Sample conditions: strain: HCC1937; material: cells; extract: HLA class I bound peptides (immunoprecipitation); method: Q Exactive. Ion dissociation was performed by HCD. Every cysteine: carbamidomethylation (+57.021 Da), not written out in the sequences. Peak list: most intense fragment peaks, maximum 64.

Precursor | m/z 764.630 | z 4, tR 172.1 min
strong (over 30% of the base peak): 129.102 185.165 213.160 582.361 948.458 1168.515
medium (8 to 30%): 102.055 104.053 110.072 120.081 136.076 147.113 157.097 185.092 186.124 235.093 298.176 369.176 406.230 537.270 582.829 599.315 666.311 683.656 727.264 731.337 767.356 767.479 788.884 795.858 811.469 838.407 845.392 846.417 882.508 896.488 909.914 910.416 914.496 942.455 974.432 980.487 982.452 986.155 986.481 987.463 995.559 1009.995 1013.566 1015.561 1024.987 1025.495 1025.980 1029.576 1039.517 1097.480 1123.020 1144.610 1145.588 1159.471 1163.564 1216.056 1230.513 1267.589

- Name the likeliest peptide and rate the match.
  VLGGLGKDAPSLEEVEGHVADGSATEMGTTK - secure

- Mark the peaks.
  102.055 -> Imm-E; 104.053 -> Imm-M; 110.072 -> Imm-H; 129.102 -> y(1)-H2O; 147.113 -> y(1); 157.097 -> internal PS-CO; 185.092 -> internal PS; 185.165 -> a(2); 186.124 -> internal GK; 213.160 -> b(2); 298.176 -> internal PSL; 406.230 -> y(4); 537.270 -> y(5); 666.311 -> y(6); 731.337 -> y(15)^2+; 767.356 -> y(7); 795.858 -> y(16)^2+; 811.469 -> b(9); 845.392 -> y(17)^2+; 909.914 -> y(18)^2+; 910.416 -> y(18)^2+ isotope; 948.458 -> y(29)^3+; 974.432 -> y(19)^2+; 982.452 -> y(10); 986.155 -> y(30)^3+; 986.481 -> y(30)^3+ isotope; 995.559 -> b(11); 1097.480 -> y(11); 1123.020 -> y(22)^2+; 1168.515 -> y(12); 1216.056 -> y(24)^2+; 1267.589 -> y(13)

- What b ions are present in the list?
  b2, b9 and b11.

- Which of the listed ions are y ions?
  y1, y4, y5, y6, y7, y10, y11, y12, y13, y15, y16, y17, y18, y19, y22, y24, y29 and y30.

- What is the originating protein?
  Condensin complex subunit 2 (NCAPH, Q15003), residues 179 to 209.

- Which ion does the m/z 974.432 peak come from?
  Identity of m/z 974.432: y(19)^2+ - the last 19 residues (EEVEGHVADGSATEMGTTK), charge 2+.